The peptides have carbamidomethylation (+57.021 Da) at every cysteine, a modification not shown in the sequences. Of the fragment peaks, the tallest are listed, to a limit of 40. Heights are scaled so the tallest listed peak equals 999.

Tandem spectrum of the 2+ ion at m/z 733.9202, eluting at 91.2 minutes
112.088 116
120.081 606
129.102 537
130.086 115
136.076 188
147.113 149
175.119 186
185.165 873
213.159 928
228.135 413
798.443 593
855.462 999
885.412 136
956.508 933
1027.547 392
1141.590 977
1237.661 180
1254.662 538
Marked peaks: 175.12 y1 +R, 798.44 y7, 855.46 y8 +G, 956.51 y9 +T, 1027.55 y10 +A, 1141.59 y11 +N, 1254.66 y12 +I, 213.16 b2 +VI, 185.17 a2, 228.14 internal IN, 112.09 immonium R-NH3
Proposed peptides: {"VIINATGPQGDIIR": "very high, 99%"}
Mods: none | Chemical formula: C64H111N19O20 | Calculated monoisotopic mass: 1465.8253 Da | Mass error: +0.4 ppm | Cleavages seen: 7 of 13 | Protein match: Glycerol-3-phosphate dehydrogenase (PBANKA_0404800, A0A509AHK9) | Location: 281-294 | Species: Plasmodium berghei | Measured neutral mass: 1465.826 Da | Residues the ladder does not order: V1-I2, P8-I13

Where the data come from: Digestion was done with trypsin. Recorded on Q Exactive Plus.